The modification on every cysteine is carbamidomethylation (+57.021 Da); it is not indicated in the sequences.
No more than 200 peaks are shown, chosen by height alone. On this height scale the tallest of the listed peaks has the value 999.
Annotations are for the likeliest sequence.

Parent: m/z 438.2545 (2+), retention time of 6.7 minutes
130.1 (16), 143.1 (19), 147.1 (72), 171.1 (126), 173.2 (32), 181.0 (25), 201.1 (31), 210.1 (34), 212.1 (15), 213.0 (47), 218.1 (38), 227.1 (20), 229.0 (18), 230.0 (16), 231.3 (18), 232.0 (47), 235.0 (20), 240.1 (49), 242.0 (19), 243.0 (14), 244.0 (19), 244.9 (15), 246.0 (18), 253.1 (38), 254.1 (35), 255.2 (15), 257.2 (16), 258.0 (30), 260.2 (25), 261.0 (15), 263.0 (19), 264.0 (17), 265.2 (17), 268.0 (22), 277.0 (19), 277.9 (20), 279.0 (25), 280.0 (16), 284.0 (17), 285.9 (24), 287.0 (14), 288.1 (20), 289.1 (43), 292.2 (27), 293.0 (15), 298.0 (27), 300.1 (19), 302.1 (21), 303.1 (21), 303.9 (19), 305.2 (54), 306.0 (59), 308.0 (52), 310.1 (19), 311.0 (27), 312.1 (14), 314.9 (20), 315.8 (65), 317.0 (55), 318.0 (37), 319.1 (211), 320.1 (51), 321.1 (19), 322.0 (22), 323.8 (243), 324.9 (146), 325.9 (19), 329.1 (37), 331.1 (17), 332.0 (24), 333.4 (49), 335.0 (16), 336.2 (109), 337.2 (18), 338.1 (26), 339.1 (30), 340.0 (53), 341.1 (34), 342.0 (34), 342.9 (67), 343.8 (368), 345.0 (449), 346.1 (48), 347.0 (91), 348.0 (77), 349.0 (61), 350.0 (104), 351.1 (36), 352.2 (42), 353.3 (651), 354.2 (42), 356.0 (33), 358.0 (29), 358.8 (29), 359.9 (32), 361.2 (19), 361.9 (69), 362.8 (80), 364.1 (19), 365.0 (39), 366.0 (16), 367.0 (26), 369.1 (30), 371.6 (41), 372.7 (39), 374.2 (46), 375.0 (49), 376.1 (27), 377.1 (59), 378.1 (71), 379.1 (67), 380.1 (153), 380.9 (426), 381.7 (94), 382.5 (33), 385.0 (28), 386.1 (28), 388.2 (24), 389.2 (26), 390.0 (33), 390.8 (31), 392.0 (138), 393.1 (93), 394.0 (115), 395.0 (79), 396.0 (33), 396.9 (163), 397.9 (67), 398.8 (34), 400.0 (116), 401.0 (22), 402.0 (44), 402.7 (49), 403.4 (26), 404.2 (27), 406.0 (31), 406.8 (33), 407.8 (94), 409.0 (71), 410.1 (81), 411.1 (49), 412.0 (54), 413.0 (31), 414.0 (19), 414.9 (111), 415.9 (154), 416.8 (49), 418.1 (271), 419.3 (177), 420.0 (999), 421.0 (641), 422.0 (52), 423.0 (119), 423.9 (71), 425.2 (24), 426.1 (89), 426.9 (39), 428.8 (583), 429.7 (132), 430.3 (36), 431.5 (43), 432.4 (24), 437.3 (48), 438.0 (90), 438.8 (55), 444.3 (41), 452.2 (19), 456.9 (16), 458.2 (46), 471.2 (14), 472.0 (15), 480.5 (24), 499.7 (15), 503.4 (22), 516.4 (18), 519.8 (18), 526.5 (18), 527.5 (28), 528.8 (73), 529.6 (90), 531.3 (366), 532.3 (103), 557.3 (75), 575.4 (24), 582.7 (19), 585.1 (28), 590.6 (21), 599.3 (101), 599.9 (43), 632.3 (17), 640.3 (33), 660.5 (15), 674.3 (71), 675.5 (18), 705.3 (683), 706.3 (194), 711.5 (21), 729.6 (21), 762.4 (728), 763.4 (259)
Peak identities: 147.1 [y1 +K], 218.1 [y2 +A], 418.1 [y4 +SL], 531.3 [y5 +I], 762.4 [y7 +AC], 381.7 [y7^2], 345.0 [b3 +IAC], 458.2 [b4 +I], 428.8 [parent-18^2], 532.3 [y5 13C], 763.4 [y7 13C]
Sequence: IACISLAK (confidence 90%)
Elemental formula: C38H70N10O11S
Theoretical neutral mass: 874.4946 Da
Precursor mass error: -0.2 ppm
Bond coverage: 5 of 7
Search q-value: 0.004
Precursor neutral mass: 874.494 Da

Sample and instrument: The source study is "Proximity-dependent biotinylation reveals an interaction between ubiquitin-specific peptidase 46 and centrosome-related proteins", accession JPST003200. The sample material stems from Mus musculus. Sample details: strain: Neuro2a; material: cells; treatment: biotin; extract: streptavidin pull-down, SDS-PAGE gel slice, in-gel trypsin digest; method: nanoLC C18, LTQ-Orbitrap Velos Pro, data-dependent CID. The proteins were cleaved with trypsin. Fragment masses are of low resolution, good to about 0.5 m/z.